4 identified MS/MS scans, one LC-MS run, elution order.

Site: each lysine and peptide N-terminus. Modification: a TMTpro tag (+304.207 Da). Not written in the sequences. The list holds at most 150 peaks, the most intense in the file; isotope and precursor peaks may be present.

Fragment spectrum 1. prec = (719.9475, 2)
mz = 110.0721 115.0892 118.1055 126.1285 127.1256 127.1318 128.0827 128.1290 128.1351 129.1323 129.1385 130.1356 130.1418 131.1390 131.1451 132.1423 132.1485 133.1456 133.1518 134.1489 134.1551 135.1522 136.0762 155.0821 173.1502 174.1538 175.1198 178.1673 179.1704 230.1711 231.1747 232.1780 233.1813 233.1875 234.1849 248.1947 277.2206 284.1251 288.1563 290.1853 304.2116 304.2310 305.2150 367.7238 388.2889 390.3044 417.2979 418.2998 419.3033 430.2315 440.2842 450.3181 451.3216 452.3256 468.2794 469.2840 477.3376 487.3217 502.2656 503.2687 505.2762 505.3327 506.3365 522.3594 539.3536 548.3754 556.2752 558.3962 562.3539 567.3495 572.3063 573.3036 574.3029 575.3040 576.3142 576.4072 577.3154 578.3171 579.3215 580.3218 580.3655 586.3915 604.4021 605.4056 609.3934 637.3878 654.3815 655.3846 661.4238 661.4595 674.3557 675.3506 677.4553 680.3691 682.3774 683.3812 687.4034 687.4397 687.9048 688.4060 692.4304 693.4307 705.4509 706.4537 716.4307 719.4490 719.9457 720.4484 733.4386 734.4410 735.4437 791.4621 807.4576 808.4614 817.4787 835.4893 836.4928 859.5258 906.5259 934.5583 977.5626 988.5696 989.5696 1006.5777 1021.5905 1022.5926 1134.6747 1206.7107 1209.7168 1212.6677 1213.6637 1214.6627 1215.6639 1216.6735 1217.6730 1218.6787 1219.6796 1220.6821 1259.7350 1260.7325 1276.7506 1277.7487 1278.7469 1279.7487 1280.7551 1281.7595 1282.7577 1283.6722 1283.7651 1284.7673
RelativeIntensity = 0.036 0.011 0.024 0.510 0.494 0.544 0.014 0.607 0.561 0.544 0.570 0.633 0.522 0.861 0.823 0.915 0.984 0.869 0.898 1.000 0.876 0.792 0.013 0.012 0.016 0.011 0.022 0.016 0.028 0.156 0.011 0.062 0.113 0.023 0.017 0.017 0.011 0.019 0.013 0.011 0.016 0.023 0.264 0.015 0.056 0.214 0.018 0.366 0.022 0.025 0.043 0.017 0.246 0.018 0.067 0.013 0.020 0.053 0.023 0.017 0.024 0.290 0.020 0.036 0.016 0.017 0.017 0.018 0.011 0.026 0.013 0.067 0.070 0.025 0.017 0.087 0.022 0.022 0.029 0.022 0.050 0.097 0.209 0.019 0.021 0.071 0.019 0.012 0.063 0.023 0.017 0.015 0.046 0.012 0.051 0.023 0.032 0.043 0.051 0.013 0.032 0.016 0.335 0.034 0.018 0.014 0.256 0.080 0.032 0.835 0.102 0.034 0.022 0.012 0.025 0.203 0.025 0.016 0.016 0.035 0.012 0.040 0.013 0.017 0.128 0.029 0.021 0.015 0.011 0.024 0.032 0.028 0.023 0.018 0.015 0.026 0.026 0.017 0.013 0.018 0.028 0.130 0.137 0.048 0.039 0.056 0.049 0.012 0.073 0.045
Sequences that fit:
1. ISVTPGEK (0.99)
Peak labels:
126.1285: reporter
127.1256: reporter
127.1318: reporter
128.1290: reporter
128.1351: reporter
129.1323: reporter
129.1385: reporter
130.1356: reporter
130.1418: reporter
131.1390: reporter
131.1451: reporter
132.1423: reporter
132.1485: reporter
133.1456: reporter
133.1518: reporter
134.1489: reporter
134.1551: reporter
135.1522: reporter
155.0821: internal PG
284.1251: internal PGE
288.1563: internal SVT
305.2150: cleaved tag
367.7238: y4^2+
390.3044: a1
418.2998: b1
419.3033: b1 iso1
451.3216: y1
452.3256: y1 iso1
477.3376: a2
487.3217: b2-H2O
505.3327: b2
506.3365: b2 iso1
562.3539: y2-H2O
576.4072: a3
580.3655: y2
586.3915: b3-H2O
604.4021: b3
605.4056: b3 iso1
637.3878: y3
677.4553: a4
687.4397: b4-H2O
705.4509: b4
706.4537: b4 iso1
716.4307: y4-H2O
719.9457: parent^2+
720.4484: parent^2+ iso1
734.4410: y4
735.4437: y4 iso1
817.4787: y5-H2O
835.4893: y5
836.4928: y5 iso1
859.5258: b6
934.5583: y6
988.5696: b7
989.5696: b7 iso1
1021.5905: y7
1022.5926: y7 iso1

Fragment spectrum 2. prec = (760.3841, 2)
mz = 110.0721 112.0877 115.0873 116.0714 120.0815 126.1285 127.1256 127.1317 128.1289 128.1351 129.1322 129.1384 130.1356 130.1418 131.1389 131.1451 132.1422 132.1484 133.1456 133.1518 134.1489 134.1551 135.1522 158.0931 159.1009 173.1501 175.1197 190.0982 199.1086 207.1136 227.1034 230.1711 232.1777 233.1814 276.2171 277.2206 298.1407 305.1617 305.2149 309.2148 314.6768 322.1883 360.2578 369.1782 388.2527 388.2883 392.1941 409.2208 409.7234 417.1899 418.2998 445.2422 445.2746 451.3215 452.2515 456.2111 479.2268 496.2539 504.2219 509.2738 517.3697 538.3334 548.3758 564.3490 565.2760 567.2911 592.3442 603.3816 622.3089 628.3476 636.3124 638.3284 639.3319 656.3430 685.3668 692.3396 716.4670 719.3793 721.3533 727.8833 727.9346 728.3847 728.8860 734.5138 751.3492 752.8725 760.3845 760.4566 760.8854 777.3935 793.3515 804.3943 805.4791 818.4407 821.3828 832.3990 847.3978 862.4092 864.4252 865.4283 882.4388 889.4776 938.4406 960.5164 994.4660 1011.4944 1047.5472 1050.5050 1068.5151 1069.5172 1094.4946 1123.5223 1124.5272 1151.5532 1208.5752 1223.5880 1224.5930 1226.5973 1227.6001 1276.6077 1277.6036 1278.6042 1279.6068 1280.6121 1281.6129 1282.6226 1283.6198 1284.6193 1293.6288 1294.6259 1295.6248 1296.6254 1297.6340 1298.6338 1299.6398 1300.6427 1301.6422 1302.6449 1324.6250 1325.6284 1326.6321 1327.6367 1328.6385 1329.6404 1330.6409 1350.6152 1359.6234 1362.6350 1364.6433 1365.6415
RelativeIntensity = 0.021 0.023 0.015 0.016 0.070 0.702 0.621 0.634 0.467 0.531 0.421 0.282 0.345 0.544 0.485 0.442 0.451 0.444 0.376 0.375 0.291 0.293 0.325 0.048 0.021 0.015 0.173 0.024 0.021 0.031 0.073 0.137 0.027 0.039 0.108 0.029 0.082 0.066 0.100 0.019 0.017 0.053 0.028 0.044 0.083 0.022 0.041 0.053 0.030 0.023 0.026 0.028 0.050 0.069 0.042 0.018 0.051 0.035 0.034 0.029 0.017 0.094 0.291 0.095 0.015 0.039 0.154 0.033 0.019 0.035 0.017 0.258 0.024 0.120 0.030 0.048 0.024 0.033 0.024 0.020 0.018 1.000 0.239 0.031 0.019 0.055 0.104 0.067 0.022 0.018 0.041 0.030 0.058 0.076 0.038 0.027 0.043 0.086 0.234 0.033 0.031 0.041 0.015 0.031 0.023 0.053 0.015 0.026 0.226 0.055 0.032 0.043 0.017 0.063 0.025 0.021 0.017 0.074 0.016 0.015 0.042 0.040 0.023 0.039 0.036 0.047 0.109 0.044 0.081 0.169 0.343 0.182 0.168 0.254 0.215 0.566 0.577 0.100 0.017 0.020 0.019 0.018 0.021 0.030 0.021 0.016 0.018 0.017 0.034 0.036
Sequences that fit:
1. M[Oxidation]GFPEAASSFR (0.99)
Peak labels:
112.0877: immonium R-NH3
120.0815: immonium F
126.1285: reporter
127.1256: reporter
127.1317: reporter
128.1289: reporter
128.1351: reporter
129.1322: reporter
129.1384: reporter
130.1356: reporter
130.1418: reporter
131.1389: reporter
131.1451: reporter
132.1422: reporter
132.1484: reporter
133.1456: reporter
133.1518: reporter
134.1489: reporter
134.1551: reporter
135.1522: reporter
158.0931: y1-NH3
175.1197: y1
298.1407: internal PEA
305.1617: y2-NH3
305.2149: cleaved tag
322.1883: y2
369.1782: internal PEAA
392.1941: y3-NH3
409.2208: y3
445.2746: b2-CH4SO
452.2515: b1
456.2111: internal PEAAS
479.2268: y4-NH3
496.2539: y4
509.2738: b2
567.2911: y5
592.3442: b3-CH4SO
628.3476: a3
638.3284: y6
639.3319: y6 iso1
656.3430: b3
728.3847: parent-CH4SO^2+
728.8860: parent-CH4SO^2+ iso1
760.3845: parent^2+
760.8854: parent^2+ iso1
818.4407: b5-CH4SO
847.3978: y8-NH3
864.4252: y8
865.4283: y8 iso1
882.4388: b5
889.4776: b6-CH4SO
960.5164: b7-CH4SO
994.4660: y9-NH3
1011.4944: y9
1047.5472: b8-CH4SO
1050.5050: y10-H2O
1068.5151: y10
1069.5172: y10 iso1

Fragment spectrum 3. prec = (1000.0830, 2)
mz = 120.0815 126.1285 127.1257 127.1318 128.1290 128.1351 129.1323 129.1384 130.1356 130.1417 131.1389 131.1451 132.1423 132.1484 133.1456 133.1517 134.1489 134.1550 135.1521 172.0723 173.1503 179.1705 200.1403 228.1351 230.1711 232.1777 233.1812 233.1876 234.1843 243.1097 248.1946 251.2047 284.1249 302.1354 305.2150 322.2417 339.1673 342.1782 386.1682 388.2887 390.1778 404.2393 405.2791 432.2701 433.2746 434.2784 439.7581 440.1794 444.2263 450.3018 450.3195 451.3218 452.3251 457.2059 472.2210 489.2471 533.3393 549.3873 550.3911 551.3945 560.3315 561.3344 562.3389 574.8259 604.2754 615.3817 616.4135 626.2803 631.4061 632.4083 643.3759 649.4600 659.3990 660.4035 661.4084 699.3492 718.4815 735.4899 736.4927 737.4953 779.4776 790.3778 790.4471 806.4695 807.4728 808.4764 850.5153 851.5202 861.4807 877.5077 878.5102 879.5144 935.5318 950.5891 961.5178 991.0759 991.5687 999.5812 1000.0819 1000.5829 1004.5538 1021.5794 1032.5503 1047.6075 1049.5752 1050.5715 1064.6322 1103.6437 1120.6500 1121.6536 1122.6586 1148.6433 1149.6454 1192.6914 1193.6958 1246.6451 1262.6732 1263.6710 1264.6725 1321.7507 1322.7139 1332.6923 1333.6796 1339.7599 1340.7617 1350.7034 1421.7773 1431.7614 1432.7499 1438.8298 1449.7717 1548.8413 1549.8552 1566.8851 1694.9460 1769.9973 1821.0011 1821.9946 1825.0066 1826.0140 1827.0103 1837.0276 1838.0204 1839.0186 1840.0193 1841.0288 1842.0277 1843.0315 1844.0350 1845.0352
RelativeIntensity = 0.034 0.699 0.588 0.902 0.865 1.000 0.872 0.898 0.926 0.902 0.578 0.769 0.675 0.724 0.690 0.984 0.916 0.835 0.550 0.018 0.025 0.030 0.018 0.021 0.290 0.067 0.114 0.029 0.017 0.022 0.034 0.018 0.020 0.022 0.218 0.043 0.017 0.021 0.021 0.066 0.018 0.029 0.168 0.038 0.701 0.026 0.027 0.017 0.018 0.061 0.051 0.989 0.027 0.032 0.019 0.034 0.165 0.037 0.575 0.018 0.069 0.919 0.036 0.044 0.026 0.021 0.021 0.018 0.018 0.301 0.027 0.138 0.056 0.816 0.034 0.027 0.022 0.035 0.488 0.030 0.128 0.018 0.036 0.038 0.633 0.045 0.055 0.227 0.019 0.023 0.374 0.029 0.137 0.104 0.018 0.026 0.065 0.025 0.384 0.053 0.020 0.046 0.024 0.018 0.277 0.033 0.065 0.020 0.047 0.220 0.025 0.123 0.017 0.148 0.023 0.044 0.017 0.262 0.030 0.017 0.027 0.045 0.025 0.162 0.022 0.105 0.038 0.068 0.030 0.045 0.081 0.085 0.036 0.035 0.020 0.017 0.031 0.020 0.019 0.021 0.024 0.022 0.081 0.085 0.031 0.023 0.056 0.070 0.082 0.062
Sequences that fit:
1. QQVFAGNVDSVVK (0.99)
Peak labels:
120.0815: immonium F
126.1285: reporter
127.1257: reporter
127.1318: reporter
128.1290: reporter
128.1351: reporter
129.1323: reporter
129.1384: reporter
130.1356: reporter
130.1417: reporter
131.1389: reporter
131.1451: reporter
132.1423: reporter
132.1484: reporter
133.1456: reporter
133.1517: reporter
134.1489: reporter
134.1550: reporter
135.1521: reporter
172.0723: internal GN
200.1403: internal QV-CO
228.1351: internal QV
243.1097: internal AGN
284.1249: internal VDS-H2O
302.1354: internal VDS
305.2150: cleaved tag
342.1782: internal AGNV
386.1682: internal GNVD
390.1778: internal FAGN
405.2791: a1
433.2746: b1
434.2784: b1 iso1
451.3218: y1
452.3251: y1 iso1
533.3393: a2
550.3911: y2
551.3945: y2 iso1
561.3344: b2
562.3389: b2 iso1
632.4083: a3
643.3759: b3-NH3
649.4600: y3
660.4035: b3
661.4084: b3 iso1
718.4815: y4-H2O
736.4927: y4
737.4953: y4 iso1
779.4776: a4
790.4471: b4-NH3
807.4728: b4
808.4764: b4 iso1
850.5153: a5
851.5202: y5
861.4807: b5-NH3
878.5102: b5
879.5144: b5 iso1
935.5318: b6
950.5891: y6
991.0759: parent-H2O^2+
991.5687: parent-NH3^2+
1000.0819: parent^2+
1000.5829: parent^2+ iso1
1021.5794: a7
1032.5503: b7-NH3
1047.6075: y7-NH3
1049.5752: b7
1050.5715: b7 iso1
1064.6322: y7
1103.6437: y8-H2O
1120.6500: a8
1121.6536: y8
1122.6586: y8 iso1
1148.6433: b8
1149.6454: b8 iso1
1192.6914: y9
1193.6958: y9 iso1
1246.6451: b9-NH3
1263.6710: b9
1264.6725: b9 iso1
1321.7507: y10-H2O
1322.7139: a10
1332.6923: b10-H2O
1333.6796: b10-NH3
1339.7599: y10
1340.7617: y10 iso1
1350.7034: b10
1421.7773: a11
1431.7614: b11-H2O
1438.8298: y11
1449.7717: b11
1548.8413: b12
1549.8552: b12 iso1
1566.8851: y12

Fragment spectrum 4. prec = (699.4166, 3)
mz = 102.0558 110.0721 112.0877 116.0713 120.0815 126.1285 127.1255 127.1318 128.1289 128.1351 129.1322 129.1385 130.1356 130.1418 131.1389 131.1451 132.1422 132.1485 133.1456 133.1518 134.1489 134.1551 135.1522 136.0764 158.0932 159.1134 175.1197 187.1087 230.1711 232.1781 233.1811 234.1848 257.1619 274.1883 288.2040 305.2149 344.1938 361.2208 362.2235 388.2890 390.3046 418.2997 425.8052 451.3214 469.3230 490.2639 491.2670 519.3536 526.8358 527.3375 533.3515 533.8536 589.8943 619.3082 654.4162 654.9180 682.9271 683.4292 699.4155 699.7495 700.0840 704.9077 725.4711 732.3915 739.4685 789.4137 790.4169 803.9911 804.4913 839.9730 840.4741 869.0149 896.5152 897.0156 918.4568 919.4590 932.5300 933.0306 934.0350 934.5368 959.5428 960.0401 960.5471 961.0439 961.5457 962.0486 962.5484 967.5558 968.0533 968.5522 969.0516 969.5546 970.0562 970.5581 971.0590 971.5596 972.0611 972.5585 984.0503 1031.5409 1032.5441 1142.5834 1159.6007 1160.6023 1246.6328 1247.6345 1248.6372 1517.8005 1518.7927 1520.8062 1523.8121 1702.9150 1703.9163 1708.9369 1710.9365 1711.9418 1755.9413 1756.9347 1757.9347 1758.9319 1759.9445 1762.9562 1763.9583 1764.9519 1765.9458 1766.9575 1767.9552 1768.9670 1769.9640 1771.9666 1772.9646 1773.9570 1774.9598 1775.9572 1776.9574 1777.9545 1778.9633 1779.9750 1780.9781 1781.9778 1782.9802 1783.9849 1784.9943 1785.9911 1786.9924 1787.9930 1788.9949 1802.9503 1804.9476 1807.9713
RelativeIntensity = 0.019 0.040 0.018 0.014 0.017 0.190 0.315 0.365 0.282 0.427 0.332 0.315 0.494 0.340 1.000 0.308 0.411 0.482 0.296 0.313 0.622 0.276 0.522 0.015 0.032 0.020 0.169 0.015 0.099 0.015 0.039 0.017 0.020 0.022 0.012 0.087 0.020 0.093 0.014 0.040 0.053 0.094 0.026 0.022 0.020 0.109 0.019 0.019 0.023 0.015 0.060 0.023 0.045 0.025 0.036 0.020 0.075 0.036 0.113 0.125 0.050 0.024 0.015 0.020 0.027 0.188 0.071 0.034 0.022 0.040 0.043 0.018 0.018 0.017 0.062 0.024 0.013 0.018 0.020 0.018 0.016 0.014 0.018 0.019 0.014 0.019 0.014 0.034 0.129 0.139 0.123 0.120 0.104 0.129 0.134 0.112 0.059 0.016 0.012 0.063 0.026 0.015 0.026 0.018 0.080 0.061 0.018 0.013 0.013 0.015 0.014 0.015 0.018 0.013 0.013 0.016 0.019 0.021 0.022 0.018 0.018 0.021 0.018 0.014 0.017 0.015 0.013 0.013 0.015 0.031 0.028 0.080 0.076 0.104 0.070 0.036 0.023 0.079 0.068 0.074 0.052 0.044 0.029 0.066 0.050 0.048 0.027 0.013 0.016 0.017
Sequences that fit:
1. IKSQLEGLEESVR (0.99)
Peak labels:
102.0558: immonium E
112.0877: immonium R-NH3
126.1285: reporter
127.1255: reporter
127.1318: reporter
128.1289: reporter
128.1351: reporter
129.1322: reporter
129.1385: reporter
130.1356: reporter
130.1418: reporter
131.1389: reporter
131.1451: reporter
132.1422: reporter
132.1485: reporter
133.1456: reporter
133.1518: reporter
134.1489: reporter
134.1551: reporter
135.1522: reporter
158.0932: y1-NH3
159.1134: internal SV-CO
175.1197: y1
187.1087: internal SV
257.1619: y2-NH3
274.1883: y2
305.2149: cleaved tag
344.1938: y3-NH3
361.2208: y3
362.2235: y3 iso1
390.3046: a1
418.2997: b1
425.8052: b2^2+
469.3230: b3^2+
490.2639: y4
491.2670: y4 iso1
533.3515: b4^2+
533.8536: b4^2+ iso1
589.8943: b5^2+
619.3082: y5
654.4162: b6^2+
654.9180: b6^2+ iso1
682.9271: b7^2+
683.4292: b7^2+ iso1
699.4155: parent^3+
699.7495: parent^3+ iso1
700.0840: parent^3+ iso2
732.3915: y6
739.4685: b8^2+
789.4137: y7
790.4169: y7 iso1
803.9911: b9^2+
804.4913: b9^2+ iso1
839.9730: y12^2+
840.4741: y12^2+ iso1
918.4568: y8
919.4590: y8 iso1
1031.5409: y9
1032.5441: y9 iso1
1142.5834: y10-NH3
1159.6007: y10
1160.6023: y10 iso1
1246.6328: y11
1247.6345: y11 iso1
1248.6372: y11 iso2

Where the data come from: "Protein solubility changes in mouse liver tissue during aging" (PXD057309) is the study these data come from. Sample species: Mus musculus. Sample conditions: run type: fraction series; material: liver; fraction: 48. For digestion, trypsin was used. Precursors were fragmented using HCD; instrument: Orbitrap Exploris 480.